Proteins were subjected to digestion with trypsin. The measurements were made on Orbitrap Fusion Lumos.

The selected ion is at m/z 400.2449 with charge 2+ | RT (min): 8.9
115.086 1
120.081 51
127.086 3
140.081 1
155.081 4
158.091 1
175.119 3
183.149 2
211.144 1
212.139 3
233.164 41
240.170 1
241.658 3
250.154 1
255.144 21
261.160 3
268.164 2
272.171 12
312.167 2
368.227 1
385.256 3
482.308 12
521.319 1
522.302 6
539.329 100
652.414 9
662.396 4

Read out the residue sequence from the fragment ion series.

The 2+ precursor ion, m/z 400.2449, has neutral mass 798.475 Da.

Beginning at water plus a proton (19.018), read the y ions from the C-terminus:
y1 175.119: +156.101 = R
y2 272.171: +97.052 = P
y3 385.256: +113.085 = L/I
y4 482.308: +97.052 = P
y5 539.329: +57.021 = G
y6 652.414: +113.085 = L/I
From the last y ion to the intact peptide (MH+): 147.07 = F

Peptide match FIGPLPR; calc. mass 798.475 Da. The mass differences alone cannot distinguish L from I.

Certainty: 99%
What each peak is: Imm-F at 120.08, int GP-CO at 127.09, int GP at 155.08, y_1-NH3 at 158.09, y_1 at 175.12, int PL-CO at 183.15, int PL at 211.14, a_2 at 233.16, y_4++ at 241.66, y_2-NH3 at 255.14, b_2 at 261.16, int IGP at 268.16, y_2 at 272.17, y_3-NH3 at 368.23, y_3 at 385.26, y_4 at 482.31, y_5-NH3 at 522.30, y_5 at 539.33, y_6 at 652.41